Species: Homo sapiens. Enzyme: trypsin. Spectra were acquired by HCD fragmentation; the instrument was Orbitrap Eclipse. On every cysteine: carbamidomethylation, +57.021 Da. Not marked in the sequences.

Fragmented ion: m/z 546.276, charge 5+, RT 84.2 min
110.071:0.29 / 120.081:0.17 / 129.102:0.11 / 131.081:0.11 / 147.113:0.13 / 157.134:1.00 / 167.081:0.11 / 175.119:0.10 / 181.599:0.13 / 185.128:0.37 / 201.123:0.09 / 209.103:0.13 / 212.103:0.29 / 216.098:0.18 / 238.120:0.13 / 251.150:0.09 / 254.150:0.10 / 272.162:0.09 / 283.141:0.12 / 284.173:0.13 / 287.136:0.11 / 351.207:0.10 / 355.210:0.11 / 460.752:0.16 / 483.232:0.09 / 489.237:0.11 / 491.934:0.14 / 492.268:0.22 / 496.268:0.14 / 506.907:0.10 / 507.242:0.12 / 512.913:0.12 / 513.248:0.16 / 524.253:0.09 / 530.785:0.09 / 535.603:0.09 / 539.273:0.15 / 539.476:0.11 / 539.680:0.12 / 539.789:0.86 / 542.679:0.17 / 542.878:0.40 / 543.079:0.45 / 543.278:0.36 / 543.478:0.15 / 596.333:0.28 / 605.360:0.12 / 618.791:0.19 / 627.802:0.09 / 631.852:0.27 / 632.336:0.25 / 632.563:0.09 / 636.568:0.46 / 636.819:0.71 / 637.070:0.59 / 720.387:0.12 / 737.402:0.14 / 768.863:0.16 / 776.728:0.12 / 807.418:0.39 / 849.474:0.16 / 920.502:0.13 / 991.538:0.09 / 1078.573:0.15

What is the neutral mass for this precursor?
Evaluating 5 × (m/z − 1.00728) gives 2726.344 Da.

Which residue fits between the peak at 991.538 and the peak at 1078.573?
Subtraction gives 87.035, which matches the residue mass of serine (S) (87.032).

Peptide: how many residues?
26 residues in total.

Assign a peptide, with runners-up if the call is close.
ALTNAVAHVDDM[Oxidation]PNALSALSDLHAHK, 95%

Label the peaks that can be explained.
110.071: Imm-H
129.102: y1-H2O
147.113: y1
157.134: a2
185.128: b2
201.123: internal LS
209.103: internal AH
212.103: internal PN
216.098: internal TN
238.120: y4-NH3++
251.150: internal LH
254.150: internal ALS-H2O
272.162: internal ALS
283.141: internal PNA
284.173: y2
287.136: internal TNA
355.210: y3
460.752: y8++
491.934: y14+++
492.268: y4
496.268: y9++
530.785: y10-H2O++
539.789: y10++
542.679: precursor-H2O^5
542.878: precursor-NH3^5
543.079: precursor-NH3^5 M+1
543.278: precursor-NH3^5 M+2
543.478: precursor-NH3^5 M+3
596.333: y11++
605.360: y5
618.791: b12-H2O++
627.802: b12++
631.852: y12++
720.387: y6
737.402: y14++
768.863: b15++
776.728: y22+++
807.418: y7
920.502: y8
991.538: y9
1078.573: y10

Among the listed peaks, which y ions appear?
y1, y2, y3, y4, y5, y6, y7, y8, y9, y10, y11, y12, y14 and y22.

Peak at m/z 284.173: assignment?
It is y2 at m/z 284.173: the last 2 residues (HK), charge 1+.

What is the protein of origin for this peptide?
Hemoglobin subunit alpha (HBA1, P69905), residues 66 to 91.